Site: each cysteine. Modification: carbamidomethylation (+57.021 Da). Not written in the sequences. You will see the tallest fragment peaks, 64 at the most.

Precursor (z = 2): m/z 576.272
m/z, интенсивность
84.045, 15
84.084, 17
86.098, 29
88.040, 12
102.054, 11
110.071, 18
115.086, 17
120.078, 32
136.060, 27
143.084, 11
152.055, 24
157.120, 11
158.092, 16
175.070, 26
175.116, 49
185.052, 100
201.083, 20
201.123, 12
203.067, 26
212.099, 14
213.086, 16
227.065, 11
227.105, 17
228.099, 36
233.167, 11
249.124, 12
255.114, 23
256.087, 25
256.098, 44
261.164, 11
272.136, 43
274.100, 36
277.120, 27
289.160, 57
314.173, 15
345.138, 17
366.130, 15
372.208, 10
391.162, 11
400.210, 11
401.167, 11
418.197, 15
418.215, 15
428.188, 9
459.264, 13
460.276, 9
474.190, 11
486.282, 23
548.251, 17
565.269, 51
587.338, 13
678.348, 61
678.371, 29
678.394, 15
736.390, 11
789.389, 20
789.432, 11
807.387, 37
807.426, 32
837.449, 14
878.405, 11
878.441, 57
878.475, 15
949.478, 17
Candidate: DSAAELFENR, very strong, 99%
PTMs: none
Share of listed intensity explained: 56%
Protein: 2-dehydro-3-deoxy-D-gluconate 5-dehydrogenase (kduD, P50842)
Organism: Bacillus subtilis
Residues whose order the peaks leave open: D1-S2
Peak labels: 84.045 (imm. E-H2O); 86.098 (imm. L/I); 88.040 (a1); 102.054 (imm. E); 120.078 (imm. F); 158.092 (y1-NH3); 175.070 (a2); 175.116 (y1); 185.052 (b2-H2O); 203.067 (b2); 256.098 (b3-H2O); 272.136 (y2-NH3); 274.100 (b3); 289.160 (y2); 345.138 (b4); 391.162 (int(FEN)); 418.197 (y3); 474.190 (b5); 548.251 (y4-NH3); 565.269 (y4); 678.348 (y5); 789.389 (y6-H2O); 807.387 (y6); 878.441 (y7); 949.478 (y8)

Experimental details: This sample is of Bacillus subtilis origin. Peptides were produced with trypsin as the protease. What were the spectra measured on? TripleTOF 5600.